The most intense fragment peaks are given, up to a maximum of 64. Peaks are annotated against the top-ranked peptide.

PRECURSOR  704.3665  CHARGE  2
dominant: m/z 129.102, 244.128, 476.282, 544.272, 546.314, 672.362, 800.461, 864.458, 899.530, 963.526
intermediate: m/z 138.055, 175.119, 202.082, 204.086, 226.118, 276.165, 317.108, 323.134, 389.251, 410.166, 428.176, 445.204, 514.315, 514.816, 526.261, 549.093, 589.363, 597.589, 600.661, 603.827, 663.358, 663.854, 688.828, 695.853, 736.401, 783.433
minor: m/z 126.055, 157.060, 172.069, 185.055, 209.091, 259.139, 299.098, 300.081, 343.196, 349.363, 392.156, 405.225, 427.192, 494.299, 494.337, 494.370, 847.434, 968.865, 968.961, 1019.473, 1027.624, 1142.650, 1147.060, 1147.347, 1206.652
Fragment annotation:
mz,ion
175.119,y1
276.165,y2
389.251,y3
476.282,y4
589.363,y5
736.401,y6
864.458,y7
963.526,y8
546.314,y9^2+
1206.652,y10
603.827,y10^2+
202.082,b2
317.108,b3
445.204,b4
544.272,b5
1019.473,b9
259.139,y2-17
800.461,y7-64
847.434,y7-17
899.530,y8-64
1027.624,y9-64
514.315,y9-64^2+
1142.650,y10-64
185.055,b2-17
299.098,b3-18
300.081,b3-17
427.192,b4-18
428.176,b4-17
526.261,b5-18
672.362,p-64^2+
695.853,p-17^2+
244.128,internal DK
343.196,internal DKV
514.816,y9-64^2+ isotope
Matches:
#1 SNDKVQM[+15.9949]ISITR, 99%
Elemental formula: C57H102N18O21S
Monoisotopic mass: 1406.7188 Da
Share of listed intensity explained: 78%
Backbone bonds with an ion: 10 of 11
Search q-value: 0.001
Protein match: Annexin (SS50377_10477, V6LZS9)
Protein's organism: Spironucleus salmonicida
Neutral mass: 1406.718 Da
Order not shown by the fragments: S1-N2

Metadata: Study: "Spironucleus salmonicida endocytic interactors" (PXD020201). Species sampled: Spironucleus salmonicida. Sample conditions: extract: native anti-HA co-immunoprecipitation eluate. The digest was prepared with trypsin. For these measurements the instrument was Orbitrap Fusion Lumos.